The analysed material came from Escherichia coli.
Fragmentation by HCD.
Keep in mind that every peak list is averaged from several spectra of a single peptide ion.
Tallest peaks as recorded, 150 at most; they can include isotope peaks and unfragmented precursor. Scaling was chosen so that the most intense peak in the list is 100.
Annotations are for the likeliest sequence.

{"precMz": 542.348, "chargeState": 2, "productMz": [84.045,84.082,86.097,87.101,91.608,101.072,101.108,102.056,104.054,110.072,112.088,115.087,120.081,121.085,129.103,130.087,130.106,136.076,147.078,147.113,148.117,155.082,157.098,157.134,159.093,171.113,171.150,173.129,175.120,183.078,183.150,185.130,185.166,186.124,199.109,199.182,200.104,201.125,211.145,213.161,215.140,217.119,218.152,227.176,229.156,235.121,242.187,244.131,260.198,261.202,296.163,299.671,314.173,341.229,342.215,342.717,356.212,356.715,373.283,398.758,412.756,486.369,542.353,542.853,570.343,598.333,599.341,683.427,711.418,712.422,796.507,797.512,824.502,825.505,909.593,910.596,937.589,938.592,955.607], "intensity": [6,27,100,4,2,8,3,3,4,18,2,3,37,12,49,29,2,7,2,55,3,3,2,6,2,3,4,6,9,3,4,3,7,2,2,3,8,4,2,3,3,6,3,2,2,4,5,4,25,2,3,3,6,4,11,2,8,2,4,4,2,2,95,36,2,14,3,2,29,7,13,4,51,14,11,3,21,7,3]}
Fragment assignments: 86.097: imm L/I; 542.353: parent 2+; 147.113: y1; 824.502: b7; 129.103: y1-H2O; 542.853: parent 2+ 13C; 711.418: b6; 130.087: y1-NH3; 84.082: imm K-NH3; 260.198: y2; 937.589: b8; 825.505: b7 13C; 598.333: b5; 796.507: a7; 909.593: a8; 101.072: imm Q; 356.212: b6 2+; 938.592: b8 13C; 712.422: b6 13C; 84.045: imm E-H2O; 157.134: a2; 242.187: y2-H2O; 87.101: imm L/I 13C; 373.283: y3; 341.229: b3; 797.512: a7 13C; 102.056: imm E; 910.596: a8 13C; 199.182: LL-CO internal; 185.130: b2; 299.671: b5 2+; 599.341: b5 13C; 101.108: imm K; 148.117: y1 13C; 227.176: LL internal; 412.756: b7 2+; 486.369: y4; 130.106: y1-H2O 13C; 112.088: imm R-NH3; 261.202: y2 13C; 570.343: a5; 683.427: a6; 356.715: b6 2+ 13C
Matches:
* ALRQELLLK, probability 99%
Calculated monoisotopic mass: 1082.6812 Da; Matched intensity: 77%; From protein: Cell shape-determining protein MreC (mreC, P16926); Protein positions: 79-87; Organism: Escherichia coli; Stretches of unproven order: A1-L2, Q4-E5